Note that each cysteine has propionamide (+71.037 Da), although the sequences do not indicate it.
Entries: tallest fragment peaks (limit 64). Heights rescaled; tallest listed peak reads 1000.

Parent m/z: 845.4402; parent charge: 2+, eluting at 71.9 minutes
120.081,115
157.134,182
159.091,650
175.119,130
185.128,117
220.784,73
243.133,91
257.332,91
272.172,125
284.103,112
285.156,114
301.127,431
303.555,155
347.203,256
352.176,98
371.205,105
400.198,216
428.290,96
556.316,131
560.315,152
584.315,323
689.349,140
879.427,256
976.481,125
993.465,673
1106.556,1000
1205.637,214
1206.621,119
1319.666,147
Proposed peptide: AIWNVINW[+3.9949]ENVTAR
Confidence in the match: 90%
Mods: oxidation to kynurenine on W8
Molecular formula: C76H116N22O22
Protein match: Superoxide dismutase [Mn], mitochondrial (SOD2, P41976)
Residues: 203-216
Protein's organism: Bos taurus
Measured neutral mass: 1688.866 Da
Residues whose order the peaks leave open: A1-I2, N10-V11, T12-A13
Assignments: 157.13 = a2; 159.09 = immonium W; 175.12 = y1; 185.13 = b2; 301.13 = int WN; 347.20 = y3; 371.21 = b3; 400.20 = int WNV; 560.32 = y5; 584.32 = b5; 689.35 = y6; 879.43 = y7; 993.47 = y8; 1106.56 = y9; 1205.64 = y10; 1319.67 = y11

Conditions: The sample under study is from Bos taurus. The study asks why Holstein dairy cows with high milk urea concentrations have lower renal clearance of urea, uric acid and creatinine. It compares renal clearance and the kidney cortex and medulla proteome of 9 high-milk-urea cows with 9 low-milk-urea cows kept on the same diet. Sample conditions: strain: German Holstein; material: kidney cortex and medulla; medium: total mixed ration, 15% crude protein. The proteins had been digested by trypsin. Instrument of acquisition: Q Exactive HF.